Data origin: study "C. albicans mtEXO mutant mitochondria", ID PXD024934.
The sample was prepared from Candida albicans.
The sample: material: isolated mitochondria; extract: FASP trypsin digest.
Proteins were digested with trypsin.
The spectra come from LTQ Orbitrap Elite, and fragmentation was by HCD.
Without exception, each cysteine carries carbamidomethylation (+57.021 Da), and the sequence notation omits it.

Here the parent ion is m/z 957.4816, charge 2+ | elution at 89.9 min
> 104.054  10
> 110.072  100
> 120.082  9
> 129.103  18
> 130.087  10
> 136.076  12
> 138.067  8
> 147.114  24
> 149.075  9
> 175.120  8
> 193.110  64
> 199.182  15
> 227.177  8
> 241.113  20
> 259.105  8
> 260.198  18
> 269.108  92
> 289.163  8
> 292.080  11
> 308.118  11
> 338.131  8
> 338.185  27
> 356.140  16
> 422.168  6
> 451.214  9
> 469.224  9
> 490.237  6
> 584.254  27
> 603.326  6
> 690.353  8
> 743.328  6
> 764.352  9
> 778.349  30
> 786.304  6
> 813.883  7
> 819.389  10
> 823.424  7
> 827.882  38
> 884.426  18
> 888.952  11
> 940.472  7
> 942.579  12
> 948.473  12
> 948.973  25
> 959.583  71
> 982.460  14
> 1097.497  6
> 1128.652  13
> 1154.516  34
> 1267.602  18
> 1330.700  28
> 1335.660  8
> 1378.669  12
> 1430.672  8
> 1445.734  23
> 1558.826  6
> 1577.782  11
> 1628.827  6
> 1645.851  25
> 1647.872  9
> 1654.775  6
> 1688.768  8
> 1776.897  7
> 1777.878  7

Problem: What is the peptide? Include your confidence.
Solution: HMSLN[+0.9840]SDADRIENAVLK
Match confidence: confident, 99%
Also possible: nothing close

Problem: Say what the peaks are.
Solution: 104.054: imm. M | 110.072: imm. H | 129.103: y1-H2O | 130.087: y1-NH3 | 147.114: y1 | 241.113: a2 | 260.198: y2 | 269.108: b2 | 338.131: b3-H2O | 356.140: b3 | 451.214: b4-H2O | 469.224: b4 | 584.254: b5 | 778.349: b14²⁺ | 786.304: b7 | 823.424: y15²⁺ | 827.882: b15²⁺ | 884.426: b16²⁺ | 888.952: y16²⁺ | 942.579: y8 | 948.473: parent-H2O²⁺ | 948.973: parent-NH3²⁺ | 1128.652: y10 | 1330.700: y12 | 1445.734: y13 | 1558.826: y14 | 1628.827: y15-NH3 | 1645.851: y15 | 1654.775: b15 | 1776.897: y16